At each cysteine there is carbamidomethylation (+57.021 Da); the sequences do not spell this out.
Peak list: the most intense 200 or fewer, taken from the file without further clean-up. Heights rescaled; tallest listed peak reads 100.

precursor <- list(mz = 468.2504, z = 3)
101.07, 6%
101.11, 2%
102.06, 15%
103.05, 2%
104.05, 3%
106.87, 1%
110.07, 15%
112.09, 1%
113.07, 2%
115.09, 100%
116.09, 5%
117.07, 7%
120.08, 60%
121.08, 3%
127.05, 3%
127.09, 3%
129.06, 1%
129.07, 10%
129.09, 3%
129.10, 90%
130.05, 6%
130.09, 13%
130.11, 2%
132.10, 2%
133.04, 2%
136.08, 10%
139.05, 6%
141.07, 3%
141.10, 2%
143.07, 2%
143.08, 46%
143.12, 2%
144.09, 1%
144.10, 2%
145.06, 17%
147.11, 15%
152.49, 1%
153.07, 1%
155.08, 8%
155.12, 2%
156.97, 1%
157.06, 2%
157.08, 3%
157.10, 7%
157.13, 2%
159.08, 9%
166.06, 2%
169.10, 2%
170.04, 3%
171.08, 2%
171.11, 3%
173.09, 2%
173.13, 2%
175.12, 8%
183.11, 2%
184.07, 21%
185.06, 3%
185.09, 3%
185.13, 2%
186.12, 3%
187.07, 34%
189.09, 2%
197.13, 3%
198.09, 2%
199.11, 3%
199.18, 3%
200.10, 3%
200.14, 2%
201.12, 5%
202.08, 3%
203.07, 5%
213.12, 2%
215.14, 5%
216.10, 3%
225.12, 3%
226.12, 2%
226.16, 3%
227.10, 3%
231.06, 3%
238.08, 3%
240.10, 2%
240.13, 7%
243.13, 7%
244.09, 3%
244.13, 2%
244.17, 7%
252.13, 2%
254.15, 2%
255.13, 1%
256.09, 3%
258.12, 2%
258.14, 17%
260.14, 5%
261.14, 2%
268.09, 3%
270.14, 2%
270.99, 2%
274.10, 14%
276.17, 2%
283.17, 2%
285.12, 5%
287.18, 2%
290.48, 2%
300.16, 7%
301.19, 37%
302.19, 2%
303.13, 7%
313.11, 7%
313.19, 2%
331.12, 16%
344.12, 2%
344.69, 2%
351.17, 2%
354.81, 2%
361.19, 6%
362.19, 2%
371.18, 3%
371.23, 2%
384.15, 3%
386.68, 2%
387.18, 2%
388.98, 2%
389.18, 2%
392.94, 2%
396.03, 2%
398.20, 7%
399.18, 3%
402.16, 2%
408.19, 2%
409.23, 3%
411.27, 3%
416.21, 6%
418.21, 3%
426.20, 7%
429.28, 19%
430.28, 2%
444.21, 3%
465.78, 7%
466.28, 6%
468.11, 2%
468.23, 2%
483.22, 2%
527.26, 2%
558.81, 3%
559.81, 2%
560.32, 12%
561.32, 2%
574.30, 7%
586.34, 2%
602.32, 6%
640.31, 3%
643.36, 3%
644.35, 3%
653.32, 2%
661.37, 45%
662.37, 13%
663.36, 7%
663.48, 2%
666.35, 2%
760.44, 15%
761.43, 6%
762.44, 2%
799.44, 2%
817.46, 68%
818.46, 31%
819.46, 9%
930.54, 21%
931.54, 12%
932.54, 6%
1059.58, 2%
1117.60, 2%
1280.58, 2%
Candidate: AAGSGELGVTMKGPK (confidence 99%)
Calculated monoisotopic mass: 1401.7286 Da; Species: Homo sapiens; Order taken from the database: none
Fragment ions: {"115.09": "a2", "129.10": "y1-18", "817.46": "y8", "143.08": "b2", "661.37": "y6", "301.19": "y3", "187.07": "internal-GE", "818.46": "y8 isotope", "930.54": "y9", "184.07": "internal-GSG-18", "429.28": "y4", "258.14": "internal-GVT", "145.06": "internal-GS", "331.12": "internal-GSGE", "760.44": "y7", "147.11": "y1", "102.06": "immonium E", "274.10": "internal-SGE", "130.09": "y1-17", "662.37": "y6 isotope", "560.32": "y5", "931.54": "y9 isotope", "129.07": "internal-AG", "159.08": "internal-GE-28", "819.46": "y8 2nd isotope", "155.08": "internal-GP", "117.07": "internal-GS-28", "465.78": "y9^2+", "157.10": "internal-GV", "244.17": "y2", "300.16": "internal-GEL", "240.13": "internal-GVT-18", "243.13": "internal-EL", "466.28": "y9^2+ isotope", "361.19": "internal-TMK", "932.54": "y9 2nd isotope", "602.32": "y12^2+", "101.07": "internal-AG-28", "201.12": "internal-VT", "215.14": "internal-EL-28", "260.14": "internal-MK", "116.09": "a2 isotope", "411.27": "y4-18", "171.11": "internal-LG", "127.05": "internal-GS-18", "256.09": "internal-SGE-18", "418.21": "internal-TMKG", "186.12": "internal-KG", "643.36": "y6-18", "409.23": "y8^2+", "200.10": "b3", "127.09": "internal-GP-28", "202.08": "internal-GSG", "104.05": "immonium M", "644.35": "y6-17", "558.81": "y11^2+", "225.12": "internal-EL-18", "226.16": "y2-18", "216.10": "internal-AGS", "143.12": "internal-LG-28", "173.13": "internal-VT-28", "1059.58": "y10", "183.11": "internal-VT-18", "302.19": "y3 isotope", "283.17": "y3-18", "666.35": "y14^2+", "561.32": "y5 isotope", "101.11": "immonium K", "198.09": "internal-AGS-18", "130.11": "y1-18 isotope", "362.19": "internal-TMK isotope", "371.23": "internal-LGVT", "430.28": "y4 isotope", "261.14": "internal-MK isotope", "144.09": "b2 isotope"}

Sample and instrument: Sample organism: Homo sapiens. Sample conditions: material: PBMC supernatant (secretome). Digestion enzyme: trypsin. The fragmentation method was HCD.